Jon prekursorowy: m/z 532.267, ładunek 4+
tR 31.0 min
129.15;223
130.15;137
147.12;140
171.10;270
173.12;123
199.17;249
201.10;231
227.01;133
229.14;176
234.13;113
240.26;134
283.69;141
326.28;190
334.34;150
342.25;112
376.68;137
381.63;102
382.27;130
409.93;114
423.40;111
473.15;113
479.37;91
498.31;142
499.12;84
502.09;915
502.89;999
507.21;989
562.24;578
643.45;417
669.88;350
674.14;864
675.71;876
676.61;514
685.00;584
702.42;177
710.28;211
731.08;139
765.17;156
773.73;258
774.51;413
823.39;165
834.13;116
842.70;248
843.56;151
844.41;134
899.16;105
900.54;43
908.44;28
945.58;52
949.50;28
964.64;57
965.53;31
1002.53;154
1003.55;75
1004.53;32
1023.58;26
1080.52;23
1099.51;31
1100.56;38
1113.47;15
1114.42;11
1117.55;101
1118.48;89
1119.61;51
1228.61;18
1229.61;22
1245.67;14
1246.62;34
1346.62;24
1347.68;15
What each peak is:
147.12  y1 +K
234.13  y2 +S
945.58  y8
1002.53  y9 +G
1117.55  y10 +D
1245.67  y11 +Q
1346.62  y12 +T
674.14  y12(2+)
773.73  y14(2+) +SL
842.70  y15(2+) +H
899.16  y16(2+) +L
964.64  y17(2+) +M
643.45  y17(3+)
675.71  y18(3+) +P
199.17  b2 +TP
334.34  b6(2+)
129.15  y1-H2O
1099.51  y10-H2O
1100.56  y10-NH3
171.10  a2
502.09  y5 or y9(2+)
562.24  y15(3+) or b5-H2O
1003.55  y9 isotope
1118.48  y10 isotope
1347.68  y12 isotope
Proposed peptide: TPMLHSLTQDGTWRPGNSK (prob. 99%)
Mods: none
Formula: C91H144N28O29S
Calculated mass: 2125.0375 Da
Share of listed intensity explained: 44%
Taxon: Mus musculus
Observed mass: 2125.039 Da
Residues whose order the peaks leave open: T12-N17

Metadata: This one is from Mus musculus. Sample details: strain: TX1072 female embryonic stem cell line or derived clone; material: embryonic stem cell nuclear extract; extract: anti-FLAG immunoprecipitation, on-bead digest. Digested with trypsin. Fragmentation by HCD; spectra measured on Orbitrap Fusion. Expect fragment mass errors of up to 0.5 m/z.